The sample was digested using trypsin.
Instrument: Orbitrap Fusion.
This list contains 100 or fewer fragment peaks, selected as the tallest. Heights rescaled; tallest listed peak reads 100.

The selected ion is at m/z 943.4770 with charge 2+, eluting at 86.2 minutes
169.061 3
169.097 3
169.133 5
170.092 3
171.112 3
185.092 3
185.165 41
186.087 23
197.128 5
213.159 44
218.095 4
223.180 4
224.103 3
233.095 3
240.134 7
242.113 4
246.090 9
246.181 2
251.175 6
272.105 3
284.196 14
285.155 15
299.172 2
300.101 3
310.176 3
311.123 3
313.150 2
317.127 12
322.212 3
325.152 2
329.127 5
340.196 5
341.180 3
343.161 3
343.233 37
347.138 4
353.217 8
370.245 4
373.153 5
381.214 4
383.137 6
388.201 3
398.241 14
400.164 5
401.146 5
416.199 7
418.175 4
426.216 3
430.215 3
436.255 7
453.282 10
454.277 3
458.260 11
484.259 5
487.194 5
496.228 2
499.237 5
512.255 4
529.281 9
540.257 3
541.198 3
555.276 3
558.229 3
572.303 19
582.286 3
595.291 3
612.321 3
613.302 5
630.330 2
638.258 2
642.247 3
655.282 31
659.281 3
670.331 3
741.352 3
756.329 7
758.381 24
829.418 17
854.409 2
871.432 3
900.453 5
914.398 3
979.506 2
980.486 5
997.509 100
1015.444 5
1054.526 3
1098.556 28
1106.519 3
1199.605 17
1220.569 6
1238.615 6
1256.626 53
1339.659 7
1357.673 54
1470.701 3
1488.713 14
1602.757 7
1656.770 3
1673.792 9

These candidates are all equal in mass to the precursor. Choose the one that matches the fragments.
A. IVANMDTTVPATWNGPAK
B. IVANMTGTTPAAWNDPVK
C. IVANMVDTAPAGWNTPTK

Candidate B: IVANMTGTTPAAWNDPVK. Matched ions (b and y): 8 for A, 20 for B and 9 for C.

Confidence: 0.99
Explained peaks:
  169.097 internal PA
  169.133 internal PV-CO
  171.112 internal VA
  185.165 a2
  186.087 internal AN
  197.128 internal PV
  213.159 b2
  218.095 internal NM-CO
  233.095 internal MT
  240.134 internal PAA
  246.090 internal NM
  246.181 y2
  284.196 b3
  285.155 internal VAN
  317.127 internal ANM
  329.127 internal NMT-H2O
  341.180 internal TPAA
  343.233 y3
  347.138 internal NMT
  370.245 a4
  381.214 b4-NH3
  398.241 b4
  418.175 internal ANMT
  426.216 internal PAAW
  458.260 y4
  487.194 internal AWND
  512.255 b5-NH3
  529.281 b5
  540.257 internal PAAWN
  555.276 y5-NH3
  572.303 y5
  612.321 b6-H2O
  613.302 b6-NH3
  630.330 b6
  655.282 internal PAAWND
  741.352 y6-NH3
  758.381 y6
  829.418 y7
  871.432 b9-H2O
  900.453 y8
  979.506 y9-H2O
  980.486 y9-NH3
  997.509 y9
  1098.556 y10
  1199.605 y11
  1238.615 y12-H2O
  1256.626 y12
  1339.659 y13-H2O
  1357.673 y13
  1470.701 y14-H2O
  1488.713 y14
  1602.757 y15
  1656.770 y16-NH3
  1673.792 y16